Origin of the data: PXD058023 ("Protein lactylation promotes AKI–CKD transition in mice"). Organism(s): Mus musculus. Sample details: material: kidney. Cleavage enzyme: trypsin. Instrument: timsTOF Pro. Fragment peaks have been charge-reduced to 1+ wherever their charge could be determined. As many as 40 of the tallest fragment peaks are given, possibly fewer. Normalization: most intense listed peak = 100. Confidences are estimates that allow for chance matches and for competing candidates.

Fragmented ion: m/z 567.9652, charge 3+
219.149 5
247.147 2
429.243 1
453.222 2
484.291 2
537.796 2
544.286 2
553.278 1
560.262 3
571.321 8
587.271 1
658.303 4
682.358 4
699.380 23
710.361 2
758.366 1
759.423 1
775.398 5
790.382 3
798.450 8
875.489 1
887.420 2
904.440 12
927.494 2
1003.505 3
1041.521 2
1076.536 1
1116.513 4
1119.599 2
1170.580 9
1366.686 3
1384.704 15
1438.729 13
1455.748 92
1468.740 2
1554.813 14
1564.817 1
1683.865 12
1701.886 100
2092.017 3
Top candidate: FVAK[+86.0368]ENEVQSLHSK
Conf.: 40%
Runners-up: none close
Peak labels:
a2 219.149
b2 247.147
y4 484.291
y5 571.321
K[+86.0368]ENE internal 587.271
y6-NH3 682.358
y6 699.380
b6-NH3 758.366
b6 775.398
y7 798.450
b7-NH3 887.420
b7 904.440
y8 927.494
b8 1003.505
y9 1041.521
y10 1170.580
y11-H2O 1366.686
y11 1384.704
y12-NH3 1438.729
y12 1455.748
b12 1468.740
y13 1554.813
p 1701.886